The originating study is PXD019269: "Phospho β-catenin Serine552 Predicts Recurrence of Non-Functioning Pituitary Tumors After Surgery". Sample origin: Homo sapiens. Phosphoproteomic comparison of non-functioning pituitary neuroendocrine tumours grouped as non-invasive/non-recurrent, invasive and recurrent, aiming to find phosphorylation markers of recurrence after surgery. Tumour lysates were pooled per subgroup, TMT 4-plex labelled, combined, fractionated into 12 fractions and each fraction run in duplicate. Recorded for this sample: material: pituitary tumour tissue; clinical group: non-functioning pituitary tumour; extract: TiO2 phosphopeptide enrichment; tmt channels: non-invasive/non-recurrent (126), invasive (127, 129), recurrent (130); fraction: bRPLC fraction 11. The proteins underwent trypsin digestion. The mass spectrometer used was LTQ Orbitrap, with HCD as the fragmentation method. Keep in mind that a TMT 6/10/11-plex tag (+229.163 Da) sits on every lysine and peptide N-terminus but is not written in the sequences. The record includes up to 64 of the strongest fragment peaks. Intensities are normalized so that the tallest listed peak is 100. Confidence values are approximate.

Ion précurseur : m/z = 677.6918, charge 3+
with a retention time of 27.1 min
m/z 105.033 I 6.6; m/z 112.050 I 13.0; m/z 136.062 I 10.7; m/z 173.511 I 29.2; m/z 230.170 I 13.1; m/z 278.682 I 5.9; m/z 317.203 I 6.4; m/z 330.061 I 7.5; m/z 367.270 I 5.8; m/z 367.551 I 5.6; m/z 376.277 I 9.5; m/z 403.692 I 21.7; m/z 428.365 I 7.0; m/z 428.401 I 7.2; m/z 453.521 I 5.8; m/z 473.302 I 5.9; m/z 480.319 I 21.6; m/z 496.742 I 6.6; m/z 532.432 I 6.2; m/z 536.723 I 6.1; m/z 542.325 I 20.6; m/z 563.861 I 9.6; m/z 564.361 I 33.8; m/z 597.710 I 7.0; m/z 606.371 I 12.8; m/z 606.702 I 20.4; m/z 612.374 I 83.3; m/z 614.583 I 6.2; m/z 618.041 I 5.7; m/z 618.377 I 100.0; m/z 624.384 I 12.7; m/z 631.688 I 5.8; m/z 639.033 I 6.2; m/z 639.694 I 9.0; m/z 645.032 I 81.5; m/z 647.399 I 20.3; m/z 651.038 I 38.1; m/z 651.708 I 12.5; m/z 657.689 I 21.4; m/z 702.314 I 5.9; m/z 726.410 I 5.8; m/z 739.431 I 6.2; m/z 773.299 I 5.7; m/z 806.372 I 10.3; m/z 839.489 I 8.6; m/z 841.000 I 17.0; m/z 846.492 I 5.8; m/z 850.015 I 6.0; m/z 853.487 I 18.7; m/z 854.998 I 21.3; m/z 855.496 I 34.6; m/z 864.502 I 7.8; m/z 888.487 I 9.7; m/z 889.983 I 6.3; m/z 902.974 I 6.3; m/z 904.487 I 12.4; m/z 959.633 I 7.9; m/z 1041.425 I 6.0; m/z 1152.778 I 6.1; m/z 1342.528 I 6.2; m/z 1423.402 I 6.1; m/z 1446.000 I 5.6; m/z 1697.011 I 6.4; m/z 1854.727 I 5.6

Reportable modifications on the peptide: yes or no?
Yes, record phosphorylation on S3 and phosphorylation on S5.

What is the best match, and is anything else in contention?
SRS(ph)PS(ph)PAPEKK, firm, 99%

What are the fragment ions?
230.170 [whole tag] | 317.203 [b1] | 367.270 [y2^2] | 376.277 [y1] | 403.692 [b5-98^2] | 473.302 [b2] | 480.319 [y4^2] | 536.723 [b7^2] | 542.325 [b3-98] | 564.361 [y6^2] | 645.032 [parent-98^3] | 647.399 [y8-98^2] | 806.372 [b5-98] | 959.633 [y4]

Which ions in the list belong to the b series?
b1, b2 and b7.

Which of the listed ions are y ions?
y1, y2, y4 and y6.

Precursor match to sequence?
Against the calculated m/z of 677.6930, the error is -1.8 ppm.

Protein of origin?
Serine/arginine repetitive matrix protein 1 (SRRM1, Q8IYB3), residues 207 to 217.